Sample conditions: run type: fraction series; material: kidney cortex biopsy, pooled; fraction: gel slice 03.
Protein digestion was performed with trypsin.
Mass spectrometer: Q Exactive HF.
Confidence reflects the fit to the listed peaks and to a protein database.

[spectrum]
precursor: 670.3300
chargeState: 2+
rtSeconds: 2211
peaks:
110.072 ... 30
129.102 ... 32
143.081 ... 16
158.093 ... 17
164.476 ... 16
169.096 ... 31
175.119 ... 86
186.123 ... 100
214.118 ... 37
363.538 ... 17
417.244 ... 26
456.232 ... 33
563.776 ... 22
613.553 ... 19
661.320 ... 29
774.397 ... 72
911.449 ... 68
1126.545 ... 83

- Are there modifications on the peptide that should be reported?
  No, nothing to report.

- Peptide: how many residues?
  The peptide has 11 residues.

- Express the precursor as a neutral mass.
  1338.645 Da, calculated as (m/z − 1.00728) × 2.

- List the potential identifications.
  NVSQHLEDLER
Match confidence: 90%

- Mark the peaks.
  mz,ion
110.072,immonium H
158.093,y1-NH3
175.119,y1
186.123,a2
214.118,b2
417.244,y3
456.232,y7(2+)
563.776,y9(2+)
661.320,y5
774.397,y6
911.449,y7
1126.545,y9